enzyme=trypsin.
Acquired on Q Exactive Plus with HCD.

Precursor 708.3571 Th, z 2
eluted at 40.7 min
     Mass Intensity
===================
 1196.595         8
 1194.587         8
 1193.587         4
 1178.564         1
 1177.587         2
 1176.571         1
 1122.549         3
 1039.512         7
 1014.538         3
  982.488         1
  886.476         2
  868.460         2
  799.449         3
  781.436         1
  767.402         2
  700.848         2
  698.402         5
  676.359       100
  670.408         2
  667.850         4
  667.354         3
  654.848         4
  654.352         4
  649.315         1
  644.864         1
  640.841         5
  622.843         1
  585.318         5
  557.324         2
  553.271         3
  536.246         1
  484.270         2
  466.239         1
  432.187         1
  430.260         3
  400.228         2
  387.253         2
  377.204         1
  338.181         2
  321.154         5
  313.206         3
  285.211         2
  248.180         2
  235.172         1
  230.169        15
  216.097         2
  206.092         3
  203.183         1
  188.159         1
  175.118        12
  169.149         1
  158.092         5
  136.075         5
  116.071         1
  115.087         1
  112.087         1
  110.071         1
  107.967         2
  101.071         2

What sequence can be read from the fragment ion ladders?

From precursor m/z 708.3571 and charge 2+, the neutral mass comes to 1414.700 Da.

y series | from C-terminus | start H2O + H+ (19.018):
y1 175.118: +156.100 = R
y2 338.181: +163.063 = Y
y3 466.239: +128.058 = Q
y4 553.271: +87.032 = S
y6 767.402: +214.131 = perhaps L/I + T (order unknown)
y8 982.488: +215.086 = perhaps N + T, or Q + S (order unknown)
y9 1039.512: +57.024 = G
Remainder from the last y ion to MH+: 376.19 = M(+15.99) with the terminal +229.16

Stepping through the b ions from the N-terminus, beginning from a proton (1.007):
b1 377.204: +376.197 = M(+15.99) with the terminal +229.16
b 649.315: +272.111 = an unresolved gap

These singly charged ions give only part of the sequence: [TMT6plex]-M[Oxidation]G[gap 215.086][gap 214.131]SQYR.

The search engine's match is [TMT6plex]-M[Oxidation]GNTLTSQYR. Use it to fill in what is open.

215.086 Da is NT, whose residues add up to 215.091.
214.131 Da is LT, whose residues add up to 214.132.
The peptide's calculated mass is 1414.708 Da.

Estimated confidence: 99%
Peak identities: 676.359 p-CH4SO 2+, 230.169 cleaved tag, 175.118 y1, 1039.512 y9, 585.318 b4-CH4SO, 158.092 y1-NH3, 321.154 y2-NH3, 136.075 imm. Y, 698.402 b5-CH4SO, 553.271 y4, 1014.538 b8-CH4SO, 799.449 b6-CH4SO, 484.270 b3-CH4SO, 767.402 y6, 886.476 b7-CH4SO, 338.181 y2, 101.071 imm. Q, 982.488 y8, 536.246 y4-NH3, 649.315 b4, 377.204 b1, 466.239 y3, 112.087 imm. R-NH3